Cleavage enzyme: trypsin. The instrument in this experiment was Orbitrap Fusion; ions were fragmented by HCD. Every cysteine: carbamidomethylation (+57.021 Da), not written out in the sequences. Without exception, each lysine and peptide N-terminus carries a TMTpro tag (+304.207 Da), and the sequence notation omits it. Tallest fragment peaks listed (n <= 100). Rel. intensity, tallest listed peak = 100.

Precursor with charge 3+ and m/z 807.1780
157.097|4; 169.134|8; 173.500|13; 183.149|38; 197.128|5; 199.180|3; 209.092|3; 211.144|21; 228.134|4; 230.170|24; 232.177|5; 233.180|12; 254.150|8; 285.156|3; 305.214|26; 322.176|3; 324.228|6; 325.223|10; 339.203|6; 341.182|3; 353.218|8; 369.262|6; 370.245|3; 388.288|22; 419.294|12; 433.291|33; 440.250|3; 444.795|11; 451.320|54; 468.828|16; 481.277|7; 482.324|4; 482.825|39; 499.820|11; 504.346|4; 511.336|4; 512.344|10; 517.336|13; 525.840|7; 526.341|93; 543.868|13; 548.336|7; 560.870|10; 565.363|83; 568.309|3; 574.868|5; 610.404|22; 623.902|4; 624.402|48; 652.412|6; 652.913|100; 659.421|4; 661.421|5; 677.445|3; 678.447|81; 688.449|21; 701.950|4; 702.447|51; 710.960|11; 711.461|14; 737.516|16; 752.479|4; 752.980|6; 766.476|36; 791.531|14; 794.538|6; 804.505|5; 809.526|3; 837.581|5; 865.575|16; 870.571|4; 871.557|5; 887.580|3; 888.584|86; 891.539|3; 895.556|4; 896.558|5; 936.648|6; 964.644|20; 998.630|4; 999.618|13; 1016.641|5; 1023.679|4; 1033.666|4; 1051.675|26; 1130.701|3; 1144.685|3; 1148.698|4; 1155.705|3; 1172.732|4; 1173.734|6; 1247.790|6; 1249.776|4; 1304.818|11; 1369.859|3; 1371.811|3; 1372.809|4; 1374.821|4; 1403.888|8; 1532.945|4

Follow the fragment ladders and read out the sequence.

Given a precursor m/z of 807.1780 and a charge of 3+, the neutral mass equals 2418.512 Da.

y series (read from the C-terminus; start 19.018, water plus a proton):
y1 451.320: +432.302 = K(+304.21)
y2 565.363: +114.043 = N
y3 678.447: +113.084 = L/I
y4 791.531: +113.084 = L/I
y5 888.584: +97.053 = P
y6 1016.641: +128.057 = Q
y? 1172.732: +156.091 = a gap that could be R, or G + V
How far from the last y ion to MH+? 1246.79 = a gap (residues unknown)

b series (read from the N-terminus; start 1.007, a proton):
b1 737.516: +736.509 = K(+304.21) with the terminal +304.21
b2 794.538: +57.022 = G
b3 865.575: +71.037 = A
b4 964.644: +99.069 = V
b5 1051.675: +87.031 = S
b7 1247.790: +196.115 = a gap that could be P + V
b8 1304.818: +57.028 = G
b9 1403.888: +99.070 = V

Together the steps give KGAVS<196.115>GVQPLLNK, with each open stretch written as its mass. I and L are not distinguished.

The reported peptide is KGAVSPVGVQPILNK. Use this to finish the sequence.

Gap 196.115 -> PV (196.121)
Its calculated mass is 2418.514 Da, and the precursor gives 2418.512.

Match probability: 0.99
Ion assignments: y1 at 451.320, y2 at 565.363, y3 at 678.447, y4 at 791.531, y5 at 888.584, y5^2+ at 444.795, y6 at 1016.641, y8 at 1172.732, b1 at 737.516, b1^2+ at 369.262, b2 at 794.538, b3 at 865.575, b3^2+ at 433.291, b4 at 964.644, b4^2+ at 482.825, b5 at 1051.675, b5^2+ at 526.341, b6^2+ at 574.868, b7 at 1247.790, b7^2+ at 624.402, b8 at 1304.818, b8^2+ at 652.913, b9 at 1403.888, b9^2+ at 702.447, b10^2+ at 766.476, y2-NH3 at 548.336, y3-NH3 at 661.421, y6-NH3 at 999.618, y8-NH3 at 1155.705, b5-H2O at 1033.666, b5-H2O^2+ at 517.336, a3 at 837.581, a4 at 936.648, a5 at 1023.679, internal-VG at 157.097, internal-PV-CO at 169.134, internal-PI-CO at 183.149, internal-PV at 197.128, internal-PI at 211.144, internal-VQ at 228.134, internal-PVG at 254.150, internal-GVQ at 285.156, internal-PIL at 324.228, internal-QPI at 339.203, internal-SPVG at 341.182, internal-PVGV at 353.218, internal-PVGVQ at 481.277, intact tag at 305.214, y8 iso1 at 1173.734